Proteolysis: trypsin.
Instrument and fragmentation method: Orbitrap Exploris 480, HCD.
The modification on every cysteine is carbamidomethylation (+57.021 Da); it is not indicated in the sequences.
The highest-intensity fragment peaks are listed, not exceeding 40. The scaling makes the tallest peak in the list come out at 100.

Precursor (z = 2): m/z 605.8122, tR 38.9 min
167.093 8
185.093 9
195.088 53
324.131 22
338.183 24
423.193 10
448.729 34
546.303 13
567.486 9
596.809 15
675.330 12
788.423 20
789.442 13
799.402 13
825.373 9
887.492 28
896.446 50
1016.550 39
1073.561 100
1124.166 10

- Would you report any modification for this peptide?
  No, nothing to report.

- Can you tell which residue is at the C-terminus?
  R, that is, arginine.

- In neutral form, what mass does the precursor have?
  Applying (m/z − 1.00728) × 2 yields 1209.610 Da.

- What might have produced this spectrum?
  HGEVLENSIGR
Confidence in the match: 99%
Next best: none found

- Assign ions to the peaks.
  - a2, 167.093
- b2, 195.088
- b3, 324.131
- b4, 423.193
- y5, 546.303
- prec-H2O^2+, 596.809
- y6, 675.330
- y7, 788.423
- y8, 887.492
- y9, 1016.550
- y10, 1073.561

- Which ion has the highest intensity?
  m/z 1073.561 = y10; the last 10 residues (GEVLENSIGR), charge 1+.

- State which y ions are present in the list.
  y5, y6, y7, y8, y9 and y10.